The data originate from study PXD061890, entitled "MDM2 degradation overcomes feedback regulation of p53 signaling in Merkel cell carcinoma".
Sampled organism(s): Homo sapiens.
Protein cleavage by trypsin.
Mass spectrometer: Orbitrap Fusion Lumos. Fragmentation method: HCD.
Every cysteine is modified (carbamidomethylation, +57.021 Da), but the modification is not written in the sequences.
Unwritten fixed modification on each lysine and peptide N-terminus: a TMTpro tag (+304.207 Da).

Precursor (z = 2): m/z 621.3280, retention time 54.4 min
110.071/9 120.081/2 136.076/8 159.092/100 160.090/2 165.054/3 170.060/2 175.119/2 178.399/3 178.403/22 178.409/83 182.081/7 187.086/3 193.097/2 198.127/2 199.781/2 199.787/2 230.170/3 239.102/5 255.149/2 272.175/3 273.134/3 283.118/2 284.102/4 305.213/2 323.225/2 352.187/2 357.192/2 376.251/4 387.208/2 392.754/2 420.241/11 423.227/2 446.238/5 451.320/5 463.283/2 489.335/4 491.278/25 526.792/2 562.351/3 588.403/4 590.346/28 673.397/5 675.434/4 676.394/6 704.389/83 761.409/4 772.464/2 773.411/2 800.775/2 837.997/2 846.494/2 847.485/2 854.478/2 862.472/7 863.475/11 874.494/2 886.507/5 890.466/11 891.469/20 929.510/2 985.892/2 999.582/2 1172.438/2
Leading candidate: DAVNWLGY
Probability correct: 0.99
Chemical formula: C52[13C]7H85N11[15N]2O16; Theoretical neutral mass: 1240.6413 Da; Share of listed intensity explained: 54%; Bonds covered: 7 of 7; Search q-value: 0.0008; From protein: U5 small nuclear ribonucleoprotein 200 kDa helicase (SNRNP200, O75643); Organism: Homo sapiens; Termini: one end was not made by the enzyme; Order taken from the database: none
Peak assignments: 182.081 y1; 239.102 y2; 352.187 y3; 420.241 b1; 491.278 b2; 590.346 b3; 704.389 b4; 890.466 b5; 463.283 a2; 562.351 a3; 676.394 a4; 862.472 a5; 357.192 int(WLG); 136.076 immonium Y; 159.092 immonium W; 305.213 whole tag